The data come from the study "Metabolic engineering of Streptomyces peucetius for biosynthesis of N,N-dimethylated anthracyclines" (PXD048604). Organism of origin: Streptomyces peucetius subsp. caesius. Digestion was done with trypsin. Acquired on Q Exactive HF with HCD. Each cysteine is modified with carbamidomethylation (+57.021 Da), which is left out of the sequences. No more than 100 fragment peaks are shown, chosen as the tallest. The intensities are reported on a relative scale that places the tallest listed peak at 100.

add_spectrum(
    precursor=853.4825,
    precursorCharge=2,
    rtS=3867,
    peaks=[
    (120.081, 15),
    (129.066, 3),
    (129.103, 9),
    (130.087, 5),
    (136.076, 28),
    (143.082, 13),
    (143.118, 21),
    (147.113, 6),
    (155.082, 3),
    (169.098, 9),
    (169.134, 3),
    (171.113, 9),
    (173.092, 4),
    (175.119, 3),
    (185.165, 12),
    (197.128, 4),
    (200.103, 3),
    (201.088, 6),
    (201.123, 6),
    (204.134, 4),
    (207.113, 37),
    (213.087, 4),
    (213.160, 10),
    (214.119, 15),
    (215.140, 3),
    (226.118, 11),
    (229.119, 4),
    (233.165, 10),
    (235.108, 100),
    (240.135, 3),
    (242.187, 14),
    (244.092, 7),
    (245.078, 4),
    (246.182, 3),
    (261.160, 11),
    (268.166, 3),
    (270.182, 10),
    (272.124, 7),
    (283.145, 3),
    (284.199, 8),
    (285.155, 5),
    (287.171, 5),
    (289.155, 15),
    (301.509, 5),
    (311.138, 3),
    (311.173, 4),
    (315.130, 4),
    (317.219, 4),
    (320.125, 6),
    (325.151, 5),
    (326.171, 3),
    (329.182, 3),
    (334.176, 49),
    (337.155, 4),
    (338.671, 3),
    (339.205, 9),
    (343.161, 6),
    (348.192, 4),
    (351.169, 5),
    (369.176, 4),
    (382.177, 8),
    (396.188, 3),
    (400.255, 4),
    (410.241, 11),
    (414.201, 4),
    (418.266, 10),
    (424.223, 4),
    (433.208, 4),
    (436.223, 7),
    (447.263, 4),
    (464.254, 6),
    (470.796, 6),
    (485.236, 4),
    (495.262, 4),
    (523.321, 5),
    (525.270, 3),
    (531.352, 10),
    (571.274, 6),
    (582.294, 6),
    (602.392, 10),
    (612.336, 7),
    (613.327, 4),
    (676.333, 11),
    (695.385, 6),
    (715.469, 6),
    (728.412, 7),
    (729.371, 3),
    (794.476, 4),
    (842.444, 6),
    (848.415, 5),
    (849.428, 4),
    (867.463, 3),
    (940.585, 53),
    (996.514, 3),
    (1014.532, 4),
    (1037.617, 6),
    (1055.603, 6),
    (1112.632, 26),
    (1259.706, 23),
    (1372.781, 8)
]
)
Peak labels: 147.113 (y1 +K), 246.182 (y2 +V), 317.219 (y3 +A), 418.266 (y4 +T), 531.352 (y5 +L), 602.392 (y6 +A), 715.469 (y7 +L), 940.585 (y9 +PQ), 470.796 (y9++), 1055.603 (y10 +D), 1112.632 (y11 +G), 1259.706 (y12 +F), 1372.781 (y13 +L), 235.108 (b2 +YA), 334.176 (b3 +V), 447.263 (b4 +L), 129.103 (y1-H2O), 130.087 (y1-NH3), 400.255 (y4-H2O), 207.113 (a2), 143.118 (int(AV-CO)), 155.082 (int(TA-H2O)), 171.113 (int(AV)), 173.092 (int(TA)), 185.165 (int(VL-CO)), 197.128 (int(LT-H2O)), 213.087 (int(DP)), 213.160 (int(VL)), 215.140 (int(LT)), 226.118 (int(PQ)), 233.165 (int(LF-CO)), 261.160 (int(LF)), 284.199 (int(AVL)), 320.125 (int(FGD)), 339.205 (int(PQL)), 410.241 (int(PQLA)), 433.208 (int(LFGD)), 523.321 (int(PQLAL)), 120.081 (F immonium), 136.076 (Y immonium)
Best hit: YAVLFGDPQLALTAVK
Match probability: 99%
Alternative assignments: nothing close
Calculated monoisotopic mass: 1704.9451 Da; Matched intensity: 63%; Backbone bonds with an ion: 13 of 15; Measured neutral mass: 1704.950 Da; Residues whose order the peaks leave open: Y1-A2, P8-Q9